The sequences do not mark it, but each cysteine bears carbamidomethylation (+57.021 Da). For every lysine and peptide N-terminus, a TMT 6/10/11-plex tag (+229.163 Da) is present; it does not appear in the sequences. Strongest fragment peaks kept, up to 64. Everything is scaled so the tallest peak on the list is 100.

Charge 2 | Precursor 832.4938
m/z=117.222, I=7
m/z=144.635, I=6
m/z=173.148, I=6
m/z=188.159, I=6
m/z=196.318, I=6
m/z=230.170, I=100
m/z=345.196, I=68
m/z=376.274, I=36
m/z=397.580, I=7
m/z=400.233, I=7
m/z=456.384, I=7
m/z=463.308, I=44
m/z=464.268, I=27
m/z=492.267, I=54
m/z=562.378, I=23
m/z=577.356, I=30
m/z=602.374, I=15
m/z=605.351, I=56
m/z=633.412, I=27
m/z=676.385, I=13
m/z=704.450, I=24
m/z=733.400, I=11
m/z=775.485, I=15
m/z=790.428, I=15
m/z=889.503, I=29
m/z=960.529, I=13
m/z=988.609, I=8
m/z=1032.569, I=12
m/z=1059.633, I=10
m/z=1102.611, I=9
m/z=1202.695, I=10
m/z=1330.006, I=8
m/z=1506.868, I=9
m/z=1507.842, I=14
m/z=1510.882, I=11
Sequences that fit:
  DFLAGGVAAAVSK [confident, 99%]
Mods: only the fixed ones; Formula: C70[13C]8H128N16[15N]2O21; Calculated monoisotopic mass: 1662.9711 Da; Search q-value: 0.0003; Protein: ADP/ATP translocase 1 (SLC25A4, P12235); Protein positions: 11-23; Taxon: Homo sapiens; Neutral mass: 1662.973 Da
Assignments: y1 (376.27), y2 (463.31), y3 (562.38), y4 (633.41), y5 (704.45), y6 (775.49), y9 (988.61), y10 (1059.63), b1 (345.20), b2 (492.27), b3 (605.35), b4 (676.39), b5 (733.40), b6 (790.43), b7 (889.50), b8 (960.53), b10 (1102.61), a2 (464.27), a3 (577.36), cleaved tag (230.17)

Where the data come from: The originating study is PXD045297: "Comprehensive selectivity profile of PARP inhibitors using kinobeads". Sample from Homo sapiens. Conditions of this sample: material: lysate mix of HEK293, K-562, HepG2 cells and placenta; method: kinobeads pull-down, TMT labelled. Enzyme used for proteolysis: trypsin.